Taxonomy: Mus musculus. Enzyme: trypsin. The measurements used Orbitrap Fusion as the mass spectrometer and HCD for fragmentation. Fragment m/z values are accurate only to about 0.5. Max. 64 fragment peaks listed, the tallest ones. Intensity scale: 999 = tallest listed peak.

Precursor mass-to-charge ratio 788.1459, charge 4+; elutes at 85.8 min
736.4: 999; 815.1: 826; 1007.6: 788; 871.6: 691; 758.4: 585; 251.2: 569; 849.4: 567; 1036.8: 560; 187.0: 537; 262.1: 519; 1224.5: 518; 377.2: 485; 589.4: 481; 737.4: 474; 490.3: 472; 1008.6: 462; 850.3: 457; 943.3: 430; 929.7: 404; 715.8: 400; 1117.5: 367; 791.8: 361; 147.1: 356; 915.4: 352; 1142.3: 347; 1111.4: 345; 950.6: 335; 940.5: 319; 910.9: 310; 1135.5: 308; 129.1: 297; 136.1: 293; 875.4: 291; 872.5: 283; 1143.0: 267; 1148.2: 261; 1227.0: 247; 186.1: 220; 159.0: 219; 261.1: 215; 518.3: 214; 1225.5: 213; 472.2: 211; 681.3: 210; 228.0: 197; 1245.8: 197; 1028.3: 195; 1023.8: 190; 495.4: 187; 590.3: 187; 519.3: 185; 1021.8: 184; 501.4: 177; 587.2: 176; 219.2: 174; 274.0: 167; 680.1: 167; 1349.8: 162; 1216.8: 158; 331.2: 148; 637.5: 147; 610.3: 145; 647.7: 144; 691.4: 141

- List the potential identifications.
  LHSDIDSGDGNIKYILSGEGAGTIFVIDDK
P(correct): 0.99

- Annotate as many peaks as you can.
  129.1 (y1-H2O+), 136.1 (Imm-Y), 147.1 (y1+), 251.2 (b2+), 262.1 (y2+), 377.2 (y3+), 472.2 (y4-H2O+), 490.3 (y4+), 589.4 (y5+), 590.3 (y5+ M+1), 610.3 (b17+++), 681.3 (b6+), 691.4 (b20+++), 736.4 (y6+), 737.4 (y6+ M+1), 758.4 (b14++), 815.1 (b15++), 849.4 (y7+), 871.6 (b16++), 915.4 (b17++), 940.5 (b9+), 943.3 (b18++), 950.6 (y8+), 1007.6 (y9+), 1008.6 (y9+ M+1), 1036.8 (b20++), 1111.4 (b11+), 1135.5 (y11+), 1224.5 (b12+), 1225.5 (b12+ M+1)

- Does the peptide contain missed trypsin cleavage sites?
  Number missed: 1, directly after K13.

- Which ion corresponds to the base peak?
  The peak at m/z 736.4 is y6+: the last 6 residues (FVIDDK), charge 1+.

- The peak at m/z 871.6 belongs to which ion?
  Peak at m/z 871.6, assigned b16++: the first 16 residues (LHSDIDSGDGNIKYIL), charge 2+.

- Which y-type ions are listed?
  y1, y2, y3, y4, y5, y6, y7, y8, y9 and y11.